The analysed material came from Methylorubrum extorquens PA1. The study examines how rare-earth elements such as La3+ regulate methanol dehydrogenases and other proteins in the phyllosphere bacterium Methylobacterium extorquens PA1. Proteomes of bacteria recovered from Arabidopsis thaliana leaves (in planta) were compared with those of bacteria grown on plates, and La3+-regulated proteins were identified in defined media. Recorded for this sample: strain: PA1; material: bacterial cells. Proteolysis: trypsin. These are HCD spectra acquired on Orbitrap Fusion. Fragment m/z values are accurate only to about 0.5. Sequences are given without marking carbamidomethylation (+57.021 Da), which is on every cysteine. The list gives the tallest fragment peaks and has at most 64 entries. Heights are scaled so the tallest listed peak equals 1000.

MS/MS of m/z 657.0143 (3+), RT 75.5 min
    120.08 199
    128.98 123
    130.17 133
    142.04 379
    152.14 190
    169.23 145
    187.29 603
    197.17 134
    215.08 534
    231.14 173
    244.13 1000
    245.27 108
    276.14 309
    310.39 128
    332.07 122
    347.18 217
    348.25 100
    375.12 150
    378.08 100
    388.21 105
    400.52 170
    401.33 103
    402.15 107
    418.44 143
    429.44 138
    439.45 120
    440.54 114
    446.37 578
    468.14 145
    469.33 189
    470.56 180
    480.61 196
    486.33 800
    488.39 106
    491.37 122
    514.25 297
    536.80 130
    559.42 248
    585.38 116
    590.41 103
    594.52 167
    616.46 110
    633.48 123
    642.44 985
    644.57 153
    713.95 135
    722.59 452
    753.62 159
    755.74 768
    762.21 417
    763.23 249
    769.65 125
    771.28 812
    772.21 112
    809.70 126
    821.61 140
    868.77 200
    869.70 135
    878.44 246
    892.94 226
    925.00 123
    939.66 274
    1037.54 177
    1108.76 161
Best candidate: LTLTPHDGSDAVEYLIPK (99%)
Mods: none
Molecular formula: C89H141N21O29
Theoretical neutral mass: 1968.0204 Da
Matched intensity: 34%
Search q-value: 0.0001
Taxon: Methylorubrum extorquens
Order not fixed by the main ion series: L1-T2, D7-G8, S9-D10, A11-V12, Y14-I16, P17-K18
Ion assignments: [(244.13, "y2"), (633.48, "y5"), (762.21, "y6"), (722.59, "y13++"), (771.28, "y14++"), (821.61, "y15++"), (878.44, "y16++"), (215.08, "b2"), (332.07, "b6++"), (418.44, "b8++"), (1037.54, "b10"), (128.98, "y1-H2O"), (197.17, "b2-H2O"), (187.29, "a2"), (763.23, "y6 M+1")]